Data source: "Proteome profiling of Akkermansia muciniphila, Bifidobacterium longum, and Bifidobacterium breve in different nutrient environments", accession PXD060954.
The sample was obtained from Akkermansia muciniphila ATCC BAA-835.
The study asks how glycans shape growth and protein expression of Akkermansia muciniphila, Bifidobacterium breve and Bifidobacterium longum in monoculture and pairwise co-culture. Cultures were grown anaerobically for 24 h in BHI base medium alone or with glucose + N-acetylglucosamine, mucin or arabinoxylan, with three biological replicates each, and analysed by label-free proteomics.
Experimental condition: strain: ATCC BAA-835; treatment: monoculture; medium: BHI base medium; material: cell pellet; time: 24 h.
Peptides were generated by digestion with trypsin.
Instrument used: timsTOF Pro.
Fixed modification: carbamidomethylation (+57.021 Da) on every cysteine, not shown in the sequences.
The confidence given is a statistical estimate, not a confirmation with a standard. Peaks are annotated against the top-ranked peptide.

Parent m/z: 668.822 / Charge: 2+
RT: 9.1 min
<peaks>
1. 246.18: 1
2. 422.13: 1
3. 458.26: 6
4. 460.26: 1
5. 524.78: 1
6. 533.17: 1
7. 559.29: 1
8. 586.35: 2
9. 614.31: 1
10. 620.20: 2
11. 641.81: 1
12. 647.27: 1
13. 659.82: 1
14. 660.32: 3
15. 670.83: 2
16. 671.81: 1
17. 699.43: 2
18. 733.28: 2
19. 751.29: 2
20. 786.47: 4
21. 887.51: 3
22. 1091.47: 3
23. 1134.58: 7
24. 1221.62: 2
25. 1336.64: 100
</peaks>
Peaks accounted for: y2 at 246.18, y4 at 458.26, b5-H2O at 533.17, y5 at 586.35, b6-H2O at 620.20, p-H2O²⁺ at 659.82, p-NH3²⁺ at 660.32, y6 at 699.43, b7-H2O at 733.28, b7 at 751.29, y7 at 786.47, y8 at 887.51, b10 at 1091.47, y10 at 1134.58, y11 at 1221.62, p at 1336.64
ID: DSSCTSLKPDVK, secure, 99%
Modifications: only the fixed ones | Elemental formula: C54H93N15O22S | Calculated monoisotopic mass: 1335.6340 Da | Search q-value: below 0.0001 | Protein's organism: Akkermansia muciniphila | Stretches of unproven order: S3-C4, P9-D10, V11-K12